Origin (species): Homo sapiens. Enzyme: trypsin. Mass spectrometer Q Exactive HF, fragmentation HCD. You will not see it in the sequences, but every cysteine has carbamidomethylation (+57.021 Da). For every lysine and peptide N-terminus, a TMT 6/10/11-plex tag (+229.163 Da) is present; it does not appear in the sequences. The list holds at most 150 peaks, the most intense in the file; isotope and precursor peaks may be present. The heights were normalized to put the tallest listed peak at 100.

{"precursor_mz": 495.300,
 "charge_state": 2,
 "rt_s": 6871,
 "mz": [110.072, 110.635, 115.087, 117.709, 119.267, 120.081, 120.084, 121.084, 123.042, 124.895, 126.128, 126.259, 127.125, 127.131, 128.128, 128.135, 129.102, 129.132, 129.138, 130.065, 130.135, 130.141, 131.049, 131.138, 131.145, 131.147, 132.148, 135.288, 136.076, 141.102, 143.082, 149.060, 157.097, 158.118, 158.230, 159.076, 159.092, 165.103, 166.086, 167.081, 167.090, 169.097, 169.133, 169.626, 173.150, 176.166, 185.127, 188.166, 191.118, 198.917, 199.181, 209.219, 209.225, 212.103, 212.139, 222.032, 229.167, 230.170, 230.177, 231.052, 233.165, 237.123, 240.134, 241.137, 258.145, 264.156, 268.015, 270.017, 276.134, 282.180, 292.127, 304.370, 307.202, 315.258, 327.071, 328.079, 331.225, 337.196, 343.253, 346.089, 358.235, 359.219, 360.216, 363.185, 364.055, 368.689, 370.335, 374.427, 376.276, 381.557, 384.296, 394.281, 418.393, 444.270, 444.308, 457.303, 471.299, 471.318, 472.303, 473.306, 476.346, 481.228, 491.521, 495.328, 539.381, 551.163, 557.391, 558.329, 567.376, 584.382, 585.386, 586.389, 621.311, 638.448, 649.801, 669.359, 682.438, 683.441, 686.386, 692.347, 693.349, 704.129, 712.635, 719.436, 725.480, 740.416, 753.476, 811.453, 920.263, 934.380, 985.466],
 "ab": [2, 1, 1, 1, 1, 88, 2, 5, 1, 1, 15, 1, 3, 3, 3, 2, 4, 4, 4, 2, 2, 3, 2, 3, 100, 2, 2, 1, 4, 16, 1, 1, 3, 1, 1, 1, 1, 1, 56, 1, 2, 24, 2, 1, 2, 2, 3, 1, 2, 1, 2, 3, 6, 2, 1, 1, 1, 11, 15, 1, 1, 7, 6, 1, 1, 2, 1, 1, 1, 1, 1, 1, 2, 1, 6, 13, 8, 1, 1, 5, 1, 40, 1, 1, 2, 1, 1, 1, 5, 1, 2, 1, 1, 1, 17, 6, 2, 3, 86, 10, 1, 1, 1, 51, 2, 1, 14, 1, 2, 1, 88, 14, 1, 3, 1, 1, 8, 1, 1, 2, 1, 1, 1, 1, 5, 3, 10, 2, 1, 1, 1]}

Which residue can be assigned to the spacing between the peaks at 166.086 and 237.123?
A gap of 71.037 fits alanine (A), residue mass 71.037.

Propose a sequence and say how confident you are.
#1 ELIPAAF - 90%

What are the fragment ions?
166.086 -> y1, 237.123 -> y2, 359.219 -> b1, 472.303 -> b2, 585.386 -> b3, 682.438 -> b4, 753.476 -> b5, 567.376 -> b3-H2O, 331.225 -> a1, 444.308 -> a2, 557.391 -> a3, 725.480 -> a5, 115.087 -> internal AA-CO, 141.102 -> internal PA-CO, 143.082 -> internal AA, 169.097 -> internal PA, 240.134 -> internal PAA, 120.081 -> Imm-F, 230.170 -> cleaved tag, 126.128 -> tag reporter, 127.125 -> tag reporter, 127.131 -> tag reporter, 128.128 -> tag reporter, 128.135 -> tag reporter, 129.132 -> tag reporter, 129.138 -> tag reporter, 130.135 -> tag reporter, 130.141 -> tag reporter, 131.138 -> tag reporter, 131.145 -> tag reporter, 131.147 -> tag reporter, 121.084 -> Imm-F isotope, 132.148 -> tag reporter isotope, 167.090 -> y1 isotope, 241.137 -> internal PAA isotope, 473.306 -> b2 isotope, 586.389 -> b3 isotope, 683.441 -> b4 isotope

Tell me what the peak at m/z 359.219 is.
The identity of the m/z 359.219 peak is b1: the first residue (E), charge 1+.

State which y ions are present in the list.
y1 and y2.

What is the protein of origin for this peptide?
Epiplakin (EPPK1, P58107), residues 1920 to 1926.

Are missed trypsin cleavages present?
No site was missed.